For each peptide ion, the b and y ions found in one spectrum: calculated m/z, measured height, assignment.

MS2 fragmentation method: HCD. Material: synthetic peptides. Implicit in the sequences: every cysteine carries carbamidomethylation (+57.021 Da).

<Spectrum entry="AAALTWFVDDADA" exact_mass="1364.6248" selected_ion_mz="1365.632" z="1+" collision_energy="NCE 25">
<m_z>614.3297 752.3098 761.3981 860.4665 938.3890 975.4935 1090.5204 1161.5575 1276.5845</m_z>
<relInt>50.0 67.0 83.0 100.0 56.0 31.0 82.0 71.0 78.0</relInt>
<label>"b6" "y7" "b7" "b8" "y8" "b9" "b10" "b11" "b12"</label>
</Spectrum>

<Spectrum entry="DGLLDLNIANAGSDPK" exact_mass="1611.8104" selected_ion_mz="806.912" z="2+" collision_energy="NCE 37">
<m_z>147.1128 173.0557 244.1656 286.1397 359.1925 399.2238 446.2245 503.2460 514.2507 574.2831 627.3348 688.3260 741.3777 759.3632 854.4618 872.4472 986.4902 1099.5742 1214.6012 1327.6852</m_z>
<relInt>16.0 9.0 100.0 63.0 5.0 10.0 4.0 15.0 11.0 15.0 3.0 15.0 3.0 28.0 2.0 10.0 11.0 6.0 8.0 2.0</relInt>
<label>"y1" "b2" "y2" "b3" "y3" "b4" "y4" "y5" "b5" "y6" "b6" "y7" "b7" "y8" "b8" "y9" "y10" "y11" "y12" "y13"</label>
</Spectrum>

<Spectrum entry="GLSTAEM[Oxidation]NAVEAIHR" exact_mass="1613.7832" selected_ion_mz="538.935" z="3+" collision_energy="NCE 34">
<m_z>171.1128 175.1190 258.1448 312.1779 362.7086 425.2619 455.2487 496.2990 528.7664 593.2877 625.3416 628.8062 679.3301 722.8461 724.4100 795.4471 909.4901 1056.5255 1185.5681</m_z>
<relInt>40.0 29.0 9.0 33.0 4.0 19.0 2.0 40.0 6.0 7.0 100.0 13.0 2.0 8.0 74.0 24.0 41.0 7.0 3.0</relInt>
<label>"b2" "y1" "b3" "y2" "y6^2" "y3" "y8^2" "y4" "y9^2" "y10^2" "y5" "y11^2" "y12^2" "y13^2" "y6" "y7" "y8" "y9" "y10"</label>
</Spectrum>

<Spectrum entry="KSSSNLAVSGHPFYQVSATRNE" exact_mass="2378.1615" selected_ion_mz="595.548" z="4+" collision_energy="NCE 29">
<m_z>148.0604 262.1034 309.1663 339.1643 344.6848 388.6985 390.1983 394.2191 418.2045 437.7351 504.2412 519.2521 534.7753 535.2670 568.2898 583.3016 590.2892 597.3004 617.3253 656.3200 656.8359 677.3213 688.3624 706.6957 738.3675 744.7101 753.3602 776.3897 787.4308 796.8762 802.3968 846.4105 851.9310 881.9290 895.4470 1059.5399 1068.5432 1311.6328 1312.6644</m_z>
<relInt>19.0 1.0 8.0 5.0 10.0 2.0 2.0 3.0 4.0 1.0 18.0 31.0 7.0 4.0 1.0 4.0 43.0 5.0 24.0 3.0 26.0 100.0 20.0 5.0 49.0 2.0 4.0 25.0 5.0 4.0 59.0 10.0 9.0 4.0 2.0 2.0 7.0 2.0 2.0</relInt>
<label>"y1" "y2" "b6^2" "y6^2" "b7^2" "y7^2" "b4" "b8^2" "y3" "b9^2" "b5" "y4" "b11^2" "b15^3" "b16^3" "b12^2" "y5" "b17^3" "b6" "y11^2" "b13^2" "y6" "b7" "b20^3" "b14^2" "b21^3" "y13^2" "y7" "b8" "y14^2" "b15^2" "y15^2" "b16^2" "y16^2" "b17^2" "b20^2" "b11" "y11" "b13"</label>
</Spectrum>

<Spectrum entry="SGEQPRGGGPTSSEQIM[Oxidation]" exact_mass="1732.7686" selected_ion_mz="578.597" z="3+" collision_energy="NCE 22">
<m_z>145.0608 166.0532 274.1034 279.1373 402.1619 407.1959 413.6937 512.7440 599.7760 664.2973 666.8143 728.3266 730.8436 784.8686 826.3802 1327.5873 1455.6459</m_z>
<relInt>2.0 100.0 6.0 33.0 9.0 3.0 2.0 7.0 2.0 12.0 19.0 71.0 4.0 45.0 4.0 2.0 2.0</relInt>
<label>"b2" "y1" "b3" "y2" "b4" "y3" "b9^2" "b11^2" "b13^2" "b14^2" "y13^2" "b15^2" "y14^2" "b16^2" "b9" "b14" "b15"</label>
</Spectrum>

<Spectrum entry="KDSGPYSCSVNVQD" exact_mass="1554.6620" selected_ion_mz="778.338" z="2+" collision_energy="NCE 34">
<m_z>134.0448 244.1292 262.1034 331.1612 361.1718 368.1690 388.1827 485.2354 491.7004 541.2346 598.2560 647.7902 648.2988 735.3308 821.3458 895.3615 982.3935 1081.4619 1195.5048 1294.5732</m_z>
<relInt>14.1 8.7 100.0 6.5 13.0 5.4 8.7 4.3 4.3 4.3 15.2 28.3 45.7 18.5 3.3 16.3 22.8 35.9 44.6 21.7</relInt>
<label>"y1" "b2" "y2" "b3" "y3" "b7^2" "b4" "b5" "b9^2" "b10^2" "b11^2" "b12^2" "b6" "b7" "y7" "b8" "b9" "b10" "b11" "b12"</label>
</Spectrum>

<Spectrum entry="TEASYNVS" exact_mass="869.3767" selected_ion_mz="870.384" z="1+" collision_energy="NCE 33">
<m_z>231.0975 302.1347 389.1667 552.2300 666.2729 765.3414</m_z>
<relInt>100.0 61.0 32.0 17.0 24.0 39.0</relInt>
<label>"b2" "b3" "b4" "b5" "b6" "b7"</label>
</Spectrum>

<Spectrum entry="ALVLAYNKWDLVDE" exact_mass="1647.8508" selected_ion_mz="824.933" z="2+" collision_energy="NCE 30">
<m_z>148.0604 185.1284 263.0874 284.1969 362.1558 397.2809 468.3181 475.2399 587.8164 631.3813 745.4243 873.5193 904.4411 1018.4840 1059.5986 1174.6255 1181.5474 1252.5845 1287.7096 1365.6685 1386.7780 1464.7369</m_z>
<relInt>19.0 87.0 75.0 100.0 10.0 20.0 18.0 2.0 8.0 6.0 2.0 2.0 5.0 7.0 5.0 32.0 13.0 14.0 17.0 8.0 3.0 2.0</relInt>
<label>"y1" "b2" "y2" "b3" "y3" "b4" "b5" "y4" "b10^2" "b6" "b7" "b8" "y7" "y8" "b9" "b10" "y9" "y10" "b11" "y11" "b12" "y12"</label>
</Spectrum>

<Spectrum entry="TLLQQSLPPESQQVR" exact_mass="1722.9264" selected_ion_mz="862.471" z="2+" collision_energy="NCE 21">
<m_z>175.1190 215.1390 328.2231 402.2459 456.2816 470.7460 530.3045 584.3402 617.3365 671.3723 698.8626 755.4046 784.4564 843.4319 940.4847 1053.5687 1140.6007 1268.6593</m_z>
<relInt>2.0 2.0 2.0 2.0 4.0 1.0 1.0 5.0 3.0 6.0 4.0 3.0 23.0 4.0 100.0 6.0 8.0 4.0</relInt>
<label>"y1" "b2" "b3" "y3" "b4" "y8^2" "y4" "b5" "y5" "b6" "y12^2" "y13^2" "b7" "y7" "y8" "y9" "y10" "y11"</label>
</Spectrum>

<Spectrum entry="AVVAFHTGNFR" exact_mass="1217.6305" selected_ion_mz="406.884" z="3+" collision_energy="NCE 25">
<m_z>171.1128 175.1190 270.1812 366.1828 439.7170 475.2356 493.2518 524.7698 574.3040 594.2994 731.3583 878.4268 949.4639</m_z>
<relInt>38.0 3.0 3.0 42.0 32.0 45.0 16.0 100.0 6.0 41.0 23.0 10.0 3.0</relInt>
<label>"b2" "y1" "b3" "y6^2" "y7^2" "y8^2" "y4" "y9^2" "y10^2" "y5" "y6" "y7" "y8"</label>
</Spectrum>

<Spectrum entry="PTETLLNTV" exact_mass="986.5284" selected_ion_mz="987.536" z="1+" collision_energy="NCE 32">
<m_z>199.1077 219.1339 328.1503 333.1768 429.1980 542.2820 655.3661 769.4091 870.4567</m_z>
<relInt>25.0 3.0 49.0 4.0 100.0 70.0 38.0 15.0 9.0</relInt>
<label>"b2" "y2" "b3" "y3" "b4" "b5" "b6" "b7" "b8"</label>
</Spectrum>

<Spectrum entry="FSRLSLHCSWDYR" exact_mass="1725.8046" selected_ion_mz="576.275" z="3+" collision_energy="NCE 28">
<m_z>175.1190 338.1823 391.2088 421.2376 443.6793 453.2092 501.2529 512.2087 544.7689 591.3250 637.8086 639.2885 695.3221 704.4090 726.3206 790.3754 841.4679 886.3512 1023.4101</m_z>
<relInt>3.0 100.0 2.0 28.0 6.0 4.0 24.0 11.0 13.0 4.0 3.0 10.0 100.0 31.0 26.0 2.0 15.0 40.0 2.0</relInt>
<label>"y1" "y2" "b3" "b7^2" "y6^2" "y3" "b8^2" "y7^2" "b9^2" "b5" "b10^2" "y4" "b11^2" "b6" "y5" "y12^2" "b7" "y6" "y7"</label>
</Spectrum>

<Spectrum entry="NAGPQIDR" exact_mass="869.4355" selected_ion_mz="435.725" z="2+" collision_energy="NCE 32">
<m_z>175.1190 186.0873 243.1088 290.1459 314.6743 343.1850 378.7036 403.2299 531.2885 628.3413 685.3628 756.3999</m_z>
<relInt>26.0 40.0 5.0 11.0 45.0 9.0 1.0 21.0 21.0 57.0 100.0 9.0</relInt>
<label>"y1" "b2" "b3" "y2" "y5^2" "y6^2" "y7^2" "y3" "y4" "y5" "y6" "y7"</label>
</Spectrum>